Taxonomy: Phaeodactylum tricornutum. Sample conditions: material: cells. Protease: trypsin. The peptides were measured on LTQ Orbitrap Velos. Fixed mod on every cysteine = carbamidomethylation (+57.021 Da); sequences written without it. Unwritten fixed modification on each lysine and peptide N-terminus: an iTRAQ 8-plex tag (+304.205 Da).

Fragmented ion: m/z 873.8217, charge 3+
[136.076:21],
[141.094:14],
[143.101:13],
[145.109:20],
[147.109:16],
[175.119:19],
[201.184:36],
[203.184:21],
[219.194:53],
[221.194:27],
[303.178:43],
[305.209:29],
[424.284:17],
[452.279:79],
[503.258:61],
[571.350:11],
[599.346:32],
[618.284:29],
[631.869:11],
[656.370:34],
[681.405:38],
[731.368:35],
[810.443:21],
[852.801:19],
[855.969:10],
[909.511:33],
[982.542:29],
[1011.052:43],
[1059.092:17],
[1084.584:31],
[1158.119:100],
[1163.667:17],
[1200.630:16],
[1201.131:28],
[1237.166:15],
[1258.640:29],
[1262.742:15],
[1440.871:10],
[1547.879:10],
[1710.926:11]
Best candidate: FFGPGVYADVVKIDAEQR (0.99)
PTMs: only the fixed ones; Chemical formula: C107[13C]14H187N29[15N]2O33; Intensity explained: 63%; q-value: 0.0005; Precursor neutral mass: 2618.443 Da
Annotated peaks: b_1 (452.279), y_4 (503.258), y_16(2+) (1011.052), y_2 (303.178), y_9(2+) (681.405), y_6 (731.368), b_3 (656.370), b_6 (909.511), b_2 (599.346), y_17(2+) (1084.584), b_9 (1258.640), y_15(2+) (982.542), y_5 (618.284), b_5 (810.443), imm Y (136.076), y_1 (175.119), a_1 (424.284), y_7 (1163.667), b_14(2+) (1059.092), y_8 (1262.742), y_8(2+) (631.869), a_2 (571.350), y_12 (1710.926), y_11 (1547.879), y_12(2+) (855.969)